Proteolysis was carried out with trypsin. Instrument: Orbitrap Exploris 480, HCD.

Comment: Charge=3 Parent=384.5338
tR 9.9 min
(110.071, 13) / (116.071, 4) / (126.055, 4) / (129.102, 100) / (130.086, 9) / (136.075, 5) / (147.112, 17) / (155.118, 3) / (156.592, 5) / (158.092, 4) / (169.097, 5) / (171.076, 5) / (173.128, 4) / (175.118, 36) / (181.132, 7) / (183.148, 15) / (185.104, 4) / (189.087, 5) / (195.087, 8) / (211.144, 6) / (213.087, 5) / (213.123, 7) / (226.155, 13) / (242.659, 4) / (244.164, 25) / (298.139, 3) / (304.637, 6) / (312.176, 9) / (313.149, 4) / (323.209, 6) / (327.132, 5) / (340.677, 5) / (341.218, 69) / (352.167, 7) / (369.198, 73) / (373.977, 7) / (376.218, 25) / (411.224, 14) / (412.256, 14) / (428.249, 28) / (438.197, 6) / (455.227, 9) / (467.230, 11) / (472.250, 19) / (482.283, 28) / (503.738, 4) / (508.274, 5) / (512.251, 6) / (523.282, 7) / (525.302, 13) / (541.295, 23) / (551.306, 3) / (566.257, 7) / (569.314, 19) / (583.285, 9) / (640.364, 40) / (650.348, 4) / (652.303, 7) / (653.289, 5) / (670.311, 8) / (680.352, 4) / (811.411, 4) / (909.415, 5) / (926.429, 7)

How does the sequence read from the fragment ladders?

The precursor has m/z 384.5338 and charge 3+, which gives a neutral mass of 1150.580 Da.

y series, C-terminal residue first, counted from water plus a proton (19.018):
y1 175.118: +156.100 = R
y2 312.176: +137.058 = H
y3 369.198: +57.022 = G
y4 482.283: +113.085 = L/I
y5 569.314: +87.031 = S
y7 811.411: +242.097 = a gap (could be N + Q, in either order)
y8 926.429: +115.018 = D
Interval from the last y ion to the full peptide (MH+): 225.16 = a gap (could be K + P, in either order)

Beginning at a proton (1.007), read the b ions from the N-terminus:
b2 226.155: +225.148 = a gap (could be K + P, in either order)
b4 455.227: +229.072 = a gap (could be D + N, in either order)
b5 583.285: +128.058 = Q
b6 670.311: +87.026 = S

b 455.227 plus y 811.411 differs from the neutral mass plus two protons by 114.04 = N

From these steps alone: {225.148}DNQSLGHR. Leu and Ile weigh the same, so both are written L.

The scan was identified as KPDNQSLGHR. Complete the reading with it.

225.148: KP, 225.148 by calculation
Its calculated mass is 1150.584 Da, and the precursor gives 1150.580.

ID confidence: high
Peak assignments:
369.198,y3
175.118,y1
482.283,y4
569.314,y5
110.071,imm. H
226.155,b2
455.227,b4
583.285,b5
312.176,y2
670.311,b6
926.429,y8
352.167,y3-NH3
652.303,b6-H2O
566.257,b5-NH3
512.251,y9++
438.197,b4-NH3
653.289,b6-NH3
909.415,y8-NH3
327.132,internal PDN
340.677,y6-NH3++
156.592,y2++
158.092,y1-NH3
811.411,y7
185.104,y3++
680.352,y6-NH3
503.738,y9-NH3++
551.306,y5-H2O
Probably co-isolated: KVEAPPK [z=2] - y1 147.112, y2 244.164, y3 341.218, y4 412.256, b4 428.249, b5 525.302, y5 541.295, y6 640.364